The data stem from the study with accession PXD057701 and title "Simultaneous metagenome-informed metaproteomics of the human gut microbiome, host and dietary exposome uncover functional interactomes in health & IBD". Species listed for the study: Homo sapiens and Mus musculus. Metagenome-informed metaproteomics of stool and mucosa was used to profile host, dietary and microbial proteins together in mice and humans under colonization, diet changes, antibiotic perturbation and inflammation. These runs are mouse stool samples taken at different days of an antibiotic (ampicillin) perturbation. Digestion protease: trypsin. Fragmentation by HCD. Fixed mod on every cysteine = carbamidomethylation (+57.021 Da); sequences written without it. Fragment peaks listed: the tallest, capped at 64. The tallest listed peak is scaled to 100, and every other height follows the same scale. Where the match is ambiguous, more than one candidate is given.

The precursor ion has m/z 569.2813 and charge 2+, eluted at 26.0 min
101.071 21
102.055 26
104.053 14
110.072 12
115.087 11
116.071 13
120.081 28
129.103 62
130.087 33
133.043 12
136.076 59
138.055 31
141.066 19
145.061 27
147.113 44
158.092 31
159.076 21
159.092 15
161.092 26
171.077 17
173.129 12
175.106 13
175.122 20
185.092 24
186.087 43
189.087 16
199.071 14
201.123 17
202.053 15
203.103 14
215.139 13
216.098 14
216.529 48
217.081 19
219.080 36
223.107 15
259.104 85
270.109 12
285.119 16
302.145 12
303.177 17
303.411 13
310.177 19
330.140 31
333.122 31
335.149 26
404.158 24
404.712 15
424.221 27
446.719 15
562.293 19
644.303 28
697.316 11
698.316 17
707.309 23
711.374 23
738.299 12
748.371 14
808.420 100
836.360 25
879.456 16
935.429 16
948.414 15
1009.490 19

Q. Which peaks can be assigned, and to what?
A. 147.113 y1; 310.177 y2; 424.221 y3; 711.374 y6; 808.420 y7; 404.712 y7++; 879.456 y8; 145.061 b2; 259.104 b3; 330.140 b4; 129.103 y1-H2O; 130.087 y1-NH3; 697.316 b8-NH3; 302.145 a4; 136.076 immonium Y

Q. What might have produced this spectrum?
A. SGNAPSSLNYK 0.99

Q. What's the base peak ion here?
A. The ion observed at m/z 808.420 is y7. It represents the last 7 residues (PSSLNYK), charge 1+.

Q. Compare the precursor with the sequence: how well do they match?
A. The theoretical m/z is 569.2804, which gives an error of +1.6 ppm.

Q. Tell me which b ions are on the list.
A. b2, b3 and b4.

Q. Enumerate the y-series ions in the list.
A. y1, y2, y3, y6, y7 and y8.